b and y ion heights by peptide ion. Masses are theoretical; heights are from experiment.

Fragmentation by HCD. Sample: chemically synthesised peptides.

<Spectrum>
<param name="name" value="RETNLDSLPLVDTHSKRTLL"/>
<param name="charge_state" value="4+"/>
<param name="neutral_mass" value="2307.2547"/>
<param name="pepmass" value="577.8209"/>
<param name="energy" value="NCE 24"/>
<mz>690.404 460.605 816.385 501.242 929.469 790.462 408.696 585.336 641.878 729.353 365.180 614.326 847.975 307.666 478.288 746.946 498.300</mz>
<I>100 37 15 8 8 7 6 4 4 4 3 3 3 2 2 2 1</I>
<assignment>"y12++" "y12+++" "b7+" "b4+" "b8+" "y14++" "b7++" "y10++" "y11++" "b6+" "b6++" "b5+" "y15++" "b5++" "y8++" "y13++" "y13+++"</assignment>
</Spectrum>

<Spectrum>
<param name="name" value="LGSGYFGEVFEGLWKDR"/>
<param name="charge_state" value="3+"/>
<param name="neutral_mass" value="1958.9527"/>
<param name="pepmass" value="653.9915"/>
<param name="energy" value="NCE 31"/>
<mz>741.872 668.338 1050.537 923.942 774.426 903.468 895.431 171.113 604.320 851.915 1149.605 823.404 1335.669 575.306 175.119 525.772 418.241 290.146 387.716 639.828 258.145 717.404 1278.648 1482.738 302.664 452.238 478.230 625.298 910.430 315.166</mz>
<I>100 73 68 62 51 38 34 33 30 26 25 24 23 21 17 17 15 9 9 9 8 8 8 7 3 2 2 2 2 1</I>
<assignment>"y12++" "y11++" "y8+" "y16++" "y6+" "y7+" "y15++" "b2+" "y4+" "y14++" "y9+" "y13++" "y11+" "y9++" "y1+" "y8++" "y3+" "y2+" "y6++" "y10++" "b3+" "y5+" "y10+" "y12+" "y4++" "y7++" "b5+" "b6+" "b9+" "b4+"</assignment>
</Spectrum>

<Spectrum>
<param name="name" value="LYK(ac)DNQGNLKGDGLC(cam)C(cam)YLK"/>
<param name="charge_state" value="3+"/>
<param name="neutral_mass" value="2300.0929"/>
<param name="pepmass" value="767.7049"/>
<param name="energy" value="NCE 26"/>
<mz>1012.980 927.927 1085.475 870.414 1094.512 447.260 277.155 749.363 913.427 607.289 676.330 813.392 1213.570 147.113 743.321 583.291 260.197 562.287 663.831 975.453 1028.454 694.844 720.852 804.389 1088.537 1497.719</mz>
<I>100 64 22 21 20 15 12 12 7 6 6 6 6 5 5 4 3 2 2 2 2 1 1 1 1 1</I>
<assignment>"y17++" "y16++" "y9+" "y15++" "y18++" "b3+" "b2+" "y13++" "y7+" "y10++" "b5+" "y14++" "y10+" "y1+" "y5+" "y4+" "y2+" "b4+" "y11++" "b8+" "y8+" "b12++" "y12++" "b6+" "b9+" "y13+"</assignment>
</Spectrum>

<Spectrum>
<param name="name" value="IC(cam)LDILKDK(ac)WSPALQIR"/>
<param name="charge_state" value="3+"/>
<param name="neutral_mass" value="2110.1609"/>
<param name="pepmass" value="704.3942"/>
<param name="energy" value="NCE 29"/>
<mz>697.436 919.530 274.122 784.468 862.988 349.221 970.547 999.546 692.391 748.933 1141.629 1255.679 805.475 502.233 529.346 600.383 175.119 416.262 387.206 1140.652 288.203 392.737 615.317 707.874 1383.774 728.401 571.318 1414.740 1496.858 756.400 1327.708</mz>
<I>100 76 71 57 40 33 33 32 22 22 20 19 18 17 11 11 9 9 8 8 7 7 7 6 5 4 2 2 2 1 1</I>
<assignment>"y6+" "y15++" "b2+" "y7+" "y14++" "y6++" "y8+" "y16++" "y11++" "y12++" "b9+" "y10+" "y13++" "b4+" "y4+" "y5+" "y1+" "y3+" "b3+" "y9+" "y2+" "y7++" "b5+" "b11++" "y11+" "b6+" "b9++" "b11+" "y12+" "b12++" "b10+"</assignment>
</Spectrum>

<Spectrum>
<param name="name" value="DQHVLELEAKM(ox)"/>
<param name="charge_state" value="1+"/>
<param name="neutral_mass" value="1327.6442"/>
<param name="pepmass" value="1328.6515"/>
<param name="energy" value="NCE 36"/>
<mz>381.152 480.220 722.347 593.304 835.431 964.473 1035.510 365.185 607.312 849.439 1163.605 294.148 736.355 494.228 948.507 1085.566 1213.625</mz>
<I>100 93 71 48 35 35 19 10 8 8 7 6 6 3 2 2 1</I>
<assignment>"b3+" "b4+" "b6+" "b5+" "b7+" "b8+" "b9+" "y3+" "y5+" "y7+" "b10+" "y2+" "y6+" "y4+" "y8+" "y9+" "y10+"</assignment>
</Spectrum>

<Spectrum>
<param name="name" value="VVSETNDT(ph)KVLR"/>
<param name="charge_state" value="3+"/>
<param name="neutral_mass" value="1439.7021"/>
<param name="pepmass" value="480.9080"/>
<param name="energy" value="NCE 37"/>
<mz>175.119 387.271 288.203 199.144 515.366 513.753 463.229 621.790 1026.498 925.450</mz>
<I>100 71 68 49 47 28 15 12 12 9</I>
<assignment>"y1+" "y3+" "y2+" "b2+" "y4+" "y8++" "y7++" "y10++" "y8+" "y7+"</assignment>
</Spectrum>

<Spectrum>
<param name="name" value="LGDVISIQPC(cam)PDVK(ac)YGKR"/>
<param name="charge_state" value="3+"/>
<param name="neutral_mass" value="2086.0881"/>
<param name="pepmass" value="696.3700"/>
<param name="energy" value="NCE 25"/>
<mz>795.409 851.951 631.322 385.208 751.893 695.351 286.140 1261.636 498.292 958.999 987.509 1004.552 585.324 901.485 502.780 171.113 582.795 792.473</mz>
<I>100 68 67 24 21 20 19 14 9 8 8 8 6 6 5 2 2 2</I>
<assignment>"y13++" "y14++" "y10++" "b4+" "y12++" "y11++" "b3+" "y10+" "b5+" "y16++" "y17++" "y8+" "b6+" "y15++" "y8++" "b2+" "y9++" "y6+"</assignment>
</Spectrum>

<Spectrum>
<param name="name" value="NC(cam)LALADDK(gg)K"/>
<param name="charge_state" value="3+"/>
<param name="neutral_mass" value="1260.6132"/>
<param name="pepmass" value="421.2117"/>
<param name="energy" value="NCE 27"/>
<mz>690.342 275.081 459.202 619.305 388.165 803.426 504.278 574.292 402.217 572.286 874.463 389.251 345.674 147.113 437.735 252.642 643.323 310.156 494.277</mz>
<I>100 79 75 63 55 31 27 25 23 21 20 19 13 7 7 5 5 3 2</I>
<assignment>"y5+" "b2+" "b4+" "y4+" "b3+" "y6+" "y3+" "y9++" "y6++" "b5+" "y7+" "y2+" "y5++" "y1+" "y7++" "y3++" "b6+" "y4++" "y8++"</assignment>
</Spectrum>